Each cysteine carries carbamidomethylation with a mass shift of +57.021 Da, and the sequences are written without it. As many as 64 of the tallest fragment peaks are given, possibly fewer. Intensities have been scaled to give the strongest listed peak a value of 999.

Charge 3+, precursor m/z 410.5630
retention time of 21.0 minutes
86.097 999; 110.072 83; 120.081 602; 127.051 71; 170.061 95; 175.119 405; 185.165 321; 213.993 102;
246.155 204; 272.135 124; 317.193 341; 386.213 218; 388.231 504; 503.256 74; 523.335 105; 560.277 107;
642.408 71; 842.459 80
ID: LVRPGFGDAAAR, 99%
Modifications: none
Chemical formula: C54H88N18O15
Theoretical neutral mass: 1228.6677 Da
Mass error: -0.4 ppm
Backbone bonds with an ion: 7 of 11
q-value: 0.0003
Measured neutral mass: 1228.667 Da
Residues the ladder does not order: L1-G5
Marked peaks: 175.119 is y1; 246.155 is y2; 317.193 is y3; 388.231 is y4; 503.256 is y5; 560.277 is y6; 523.335 is b5; 842.459 is b8; 185.165 is a2; 86.097 is imm(L/I); 120.081 is imm(F)

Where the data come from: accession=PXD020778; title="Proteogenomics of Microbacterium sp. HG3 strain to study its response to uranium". The sample originates from Microbacterium sp. Conditions of this sample: strain: HG3. The proteins underwent trypsin digestion. Recorded on Q Exactive HF.